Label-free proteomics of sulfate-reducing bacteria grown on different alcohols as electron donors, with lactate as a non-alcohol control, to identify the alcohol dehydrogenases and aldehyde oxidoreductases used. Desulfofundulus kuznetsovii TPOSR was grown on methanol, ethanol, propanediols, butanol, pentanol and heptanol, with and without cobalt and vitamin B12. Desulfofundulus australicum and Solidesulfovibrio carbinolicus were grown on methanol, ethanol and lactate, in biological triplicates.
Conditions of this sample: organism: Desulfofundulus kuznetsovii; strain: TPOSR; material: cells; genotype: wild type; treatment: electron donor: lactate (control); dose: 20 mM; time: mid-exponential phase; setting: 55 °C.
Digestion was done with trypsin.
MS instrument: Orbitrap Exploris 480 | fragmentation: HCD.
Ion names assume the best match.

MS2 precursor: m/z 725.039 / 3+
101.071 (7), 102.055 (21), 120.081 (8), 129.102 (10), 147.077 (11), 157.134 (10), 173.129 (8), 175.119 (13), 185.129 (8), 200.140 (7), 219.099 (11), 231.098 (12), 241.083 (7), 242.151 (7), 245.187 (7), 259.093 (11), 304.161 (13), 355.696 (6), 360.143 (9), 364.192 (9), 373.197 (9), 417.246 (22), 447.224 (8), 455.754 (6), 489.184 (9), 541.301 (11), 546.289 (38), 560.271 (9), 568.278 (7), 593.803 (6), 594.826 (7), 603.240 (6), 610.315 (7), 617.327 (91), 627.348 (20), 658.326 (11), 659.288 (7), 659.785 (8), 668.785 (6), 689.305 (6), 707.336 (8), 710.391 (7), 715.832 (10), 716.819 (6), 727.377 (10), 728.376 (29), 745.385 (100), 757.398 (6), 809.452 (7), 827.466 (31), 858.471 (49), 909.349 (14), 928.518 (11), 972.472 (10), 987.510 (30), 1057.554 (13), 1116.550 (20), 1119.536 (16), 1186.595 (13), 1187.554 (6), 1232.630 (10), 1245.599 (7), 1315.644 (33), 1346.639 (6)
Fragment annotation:
immonium Q: 101.071
immonium E: 102.055
y1: 175.119
b2: 200.140
TE internal: 231.098
EE-18 internal: 241.083
IQ internal: 242.151
EE internal: 259.093
y2: 304.161
b7-18(2+): 355.696
TEE internal: 360.143
y6-18(2+): 364.192
y6(2+): 373.197
y3: 417.246
b9-18(2+): 455.754
TEEE internal: 489.184
y4: 546.289
b11(2+): 593.803
b6-17: 610.315
y5: 617.327
b6: 627.348
b12(2+): 658.326
b7-18: 710.391
y6-18: 727.377
y6: 745.385
b8-18: 809.452
b8: 827.466
y7: 858.471
b9: 928.518
y8: 987.510
b10: 1057.554
y9: 1116.550
b11: 1186.595
y10: 1245.599
b12: 1315.644
y11: 1346.639
Candidates, best first: {"AKAENITVTEEEIQAEIER": "very strong"}
Modified residues: none; Formula: C91H153N25O36; Calculated monoisotopic mass: 2172.0910 Da; Explained intensity: 72%; Cleavages seen: 13 of 18; Peptide ends: one end was not made by the enzyme